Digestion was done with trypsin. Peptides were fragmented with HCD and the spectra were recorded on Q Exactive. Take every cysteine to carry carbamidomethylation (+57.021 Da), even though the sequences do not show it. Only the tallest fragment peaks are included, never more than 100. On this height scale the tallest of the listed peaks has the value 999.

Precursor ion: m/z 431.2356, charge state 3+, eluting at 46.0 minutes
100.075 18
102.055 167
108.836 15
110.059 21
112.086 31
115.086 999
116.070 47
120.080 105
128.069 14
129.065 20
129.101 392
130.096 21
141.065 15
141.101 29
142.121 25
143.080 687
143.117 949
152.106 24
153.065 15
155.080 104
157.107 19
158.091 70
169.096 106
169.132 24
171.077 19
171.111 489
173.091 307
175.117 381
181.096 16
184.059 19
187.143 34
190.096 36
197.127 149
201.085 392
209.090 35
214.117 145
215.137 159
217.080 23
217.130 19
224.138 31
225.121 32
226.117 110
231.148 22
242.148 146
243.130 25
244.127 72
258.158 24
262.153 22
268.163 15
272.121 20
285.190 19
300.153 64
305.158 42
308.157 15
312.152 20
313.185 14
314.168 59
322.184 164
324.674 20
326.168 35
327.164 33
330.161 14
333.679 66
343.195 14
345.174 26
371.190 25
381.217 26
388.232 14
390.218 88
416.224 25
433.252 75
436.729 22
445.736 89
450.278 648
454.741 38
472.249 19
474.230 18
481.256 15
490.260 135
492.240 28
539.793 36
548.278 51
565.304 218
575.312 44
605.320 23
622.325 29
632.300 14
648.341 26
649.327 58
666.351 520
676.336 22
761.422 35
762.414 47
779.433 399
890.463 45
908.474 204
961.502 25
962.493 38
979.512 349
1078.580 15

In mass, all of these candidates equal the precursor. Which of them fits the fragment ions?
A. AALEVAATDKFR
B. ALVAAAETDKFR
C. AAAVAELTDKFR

C, which is AAAVAELTDKFR.

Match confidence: secure
Labelled peaks: imm E at 102.055; imm R-NH3 at 112.086; a2 at 115.086; imm F at 120.080; b2 at 143.080; internal AV-CO at 143.117; y1-H2O at 157.107; y1-NH3 at 158.091; internal AV at 171.111; internal AE-CO at 173.091; y1 at 175.117; internal LT-CO at 187.143; internal LT-H2O at 197.127; internal AE at 201.085; b3 at 214.117; internal LT at 215.137; internal TD at 217.080; y3-NH3^2 at 217.130; internal EL-H2O at 225.121; internal AAV at 242.148; internal EL at 243.130; internal DK at 244.127; a4 at 285.190; internal VAE at 300.153; y2-NH3 at 305.158; internal LTD-H2O at 312.152; b4 at 313.185; internal AEL at 314.168; y2 at 322.184; y5-H2O^2 at 324.674; internal TDK-H2O at 327.164; internal LTD at 330.161; y5^2 at 333.679; internal TDK at 345.174; internal AVAE at 371.190; y6-H2O^2 at 381.217; y6^2 at 390.218; y3-NH3 at 433.252; y7-H2O^2 at 445.736; y3 at 450.278; y7^2 at 454.741; y8-H2O^2 at 481.256; y8^2 at 490.260; internal TDKF at 492.240; y9^2 at 539.793; y4-NH3 at 548.278; y4 at 565.304; y10^2 at 575.312; y5-H2O at 648.341; y5-NH3 at 649.327; y5 at 666.351; y6-H2O at 761.422; y6-NH3 at 762.414; y6 at 779.433; y7-H2O at 890.463; y7 at 908.474; y8-H2O at 961.502; y8-NH3 at 962.493; y8 at 979.512; y9 at 1078.580